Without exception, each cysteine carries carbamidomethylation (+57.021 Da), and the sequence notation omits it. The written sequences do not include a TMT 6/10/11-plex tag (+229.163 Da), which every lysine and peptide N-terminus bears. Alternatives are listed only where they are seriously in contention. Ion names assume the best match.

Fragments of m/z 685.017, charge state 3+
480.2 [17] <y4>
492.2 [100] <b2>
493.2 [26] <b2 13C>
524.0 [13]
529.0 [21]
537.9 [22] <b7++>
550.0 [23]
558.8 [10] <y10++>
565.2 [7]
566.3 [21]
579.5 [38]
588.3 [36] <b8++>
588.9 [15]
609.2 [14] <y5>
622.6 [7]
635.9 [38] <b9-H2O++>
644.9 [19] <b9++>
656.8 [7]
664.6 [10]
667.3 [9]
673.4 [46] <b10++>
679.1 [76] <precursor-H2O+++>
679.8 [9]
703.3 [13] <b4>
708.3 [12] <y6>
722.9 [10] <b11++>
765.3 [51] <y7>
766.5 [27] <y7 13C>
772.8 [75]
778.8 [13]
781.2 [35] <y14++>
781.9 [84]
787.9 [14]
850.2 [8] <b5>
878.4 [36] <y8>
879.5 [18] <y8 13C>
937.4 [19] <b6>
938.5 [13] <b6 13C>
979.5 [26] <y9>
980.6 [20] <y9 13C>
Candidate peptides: {"FDPNFSHTIGVEFGTR": "99%"}
Modified residues: only the fixed ones
Elemental formula: C91[13C]4H138N23[15N]O27
Backbone bonds with an ion: 10 of 15
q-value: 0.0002
Organism: Paratrimastix pyriformis
Observed mass: 2052.029 Da
Order taken from the database: F1-D2, P3-N4, F13-R16

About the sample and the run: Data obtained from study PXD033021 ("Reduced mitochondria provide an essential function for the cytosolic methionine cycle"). The analysed material came from Paratrimastix pyriformis. The sample: material: cells; tmt channels: differential centrifugation subcellular fractions (LOPIT). The digestion used trypsin. Mass spectrometer: Orbitrap Fusion. Fragmentation method: CID. Fragment masses are of low resolution, good to about 0.5 m/z.